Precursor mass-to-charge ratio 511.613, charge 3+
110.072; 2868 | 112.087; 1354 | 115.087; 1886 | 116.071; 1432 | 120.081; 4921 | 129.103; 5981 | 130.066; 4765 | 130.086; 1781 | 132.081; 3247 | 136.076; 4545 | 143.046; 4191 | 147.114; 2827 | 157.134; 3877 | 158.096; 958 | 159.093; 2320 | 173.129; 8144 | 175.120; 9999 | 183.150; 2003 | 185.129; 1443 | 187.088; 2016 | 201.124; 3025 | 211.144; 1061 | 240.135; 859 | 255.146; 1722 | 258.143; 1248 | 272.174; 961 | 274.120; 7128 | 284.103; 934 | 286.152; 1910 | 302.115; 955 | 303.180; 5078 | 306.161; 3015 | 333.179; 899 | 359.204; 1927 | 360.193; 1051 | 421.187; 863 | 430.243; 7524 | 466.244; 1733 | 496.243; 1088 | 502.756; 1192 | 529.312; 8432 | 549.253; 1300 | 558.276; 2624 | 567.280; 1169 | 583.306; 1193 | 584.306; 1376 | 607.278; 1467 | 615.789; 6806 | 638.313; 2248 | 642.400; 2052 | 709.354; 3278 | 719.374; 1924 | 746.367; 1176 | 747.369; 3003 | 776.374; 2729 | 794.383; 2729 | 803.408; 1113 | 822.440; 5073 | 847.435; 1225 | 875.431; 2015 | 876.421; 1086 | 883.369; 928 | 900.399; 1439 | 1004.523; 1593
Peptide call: ASSPHGLGSPLVASPR
Probability correct: 0.90
Competing matches: none close
Modified residues: none; Formula: C66H109N21O21; Matched intensity: 26%; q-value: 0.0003; Neutral mass: 1531.817 Da; Order not shown by the fragments: A1-S9
Ions assigned:
110.072; 2868 (imm. H) | 112.087; 1354 (imm. R-NH3) | 115.087; 1886 (?) | 116.071; 1432 (?) | 120.081; 4921 (?) | 129.103; 5981 (?) | 130.066; 4765 (?) | 130.086; 1781 (?) | 132.081; 3247 (?) | 136.076; 4545 (?) | 143.046; 4191 (?) | 147.114; 2827 (?) | 157.134; 3877 (?) | 158.096; 958 (y1-NH3) | 159.093; 2320 (?) | 173.129; 8144 (?) | 175.120; 9999 (y1) | 183.150; 2003 (?) | 185.129; 1443 (?) | 187.088; 2016 (?) | 201.124; 3025 (?) | 211.144; 1061 (?) | 240.135; 859 (?) | 255.146; 1722 (y2-NH3) | 258.143; 1248 (?) | 272.174; 961 (y2) | 274.120; 7128 (?) | 284.103; 934 (?) | 286.152; 1910 (?) | 302.115; 955 (?) | 303.180; 5078 (?) | 306.161; 3015 (?) | 333.179; 899 (?) | 359.204; 1927 (y3) | 360.193; 1051 (?) | 421.187; 863 (?) | 430.243; 7524 (y4) | 466.244; 1733 (?) | 496.243; 1088 (?) | 502.756; 1192 (?) | 529.312; 8432 (y5) | 549.253; 1300 (?) | 558.276; 2624 (?) | 567.280; 1169 (?) | 583.306; 1193 (?) | 584.306; 1376 (?) | 607.278; 1467 (?) | 615.789; 6806 (?) | 638.313; 2248 (?) | 642.400; 2052 (y6) | 709.354; 3278 (?) | 719.374; 1924 (?) | 746.367; 1176 (?) | 747.369; 3003 (?) | 776.374; 2729 (b9-H2O) | 794.383; 2729 (b9) | 803.408; 1113 (?) | 822.440; 5073 (?) | 847.435; 1225 (?) | 875.431; 2015 (?) | 876.421; 1086 (?) | 883.369; 928 (?) | 900.399; 1439 (?) | 1004.523; 1593 (b11)

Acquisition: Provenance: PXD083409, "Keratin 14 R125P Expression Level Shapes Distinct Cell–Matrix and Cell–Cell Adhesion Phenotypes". organism=Homo sapiens. Experimental condition: material: integrin adhesion complexes from keratinocytes; time: 72 h culture; extract: DTBP-crosslinked integrin adhesion complex isolation, in-gel trypsin digestion. Digestion was done with trypsin. Measured on Q Exactive HF.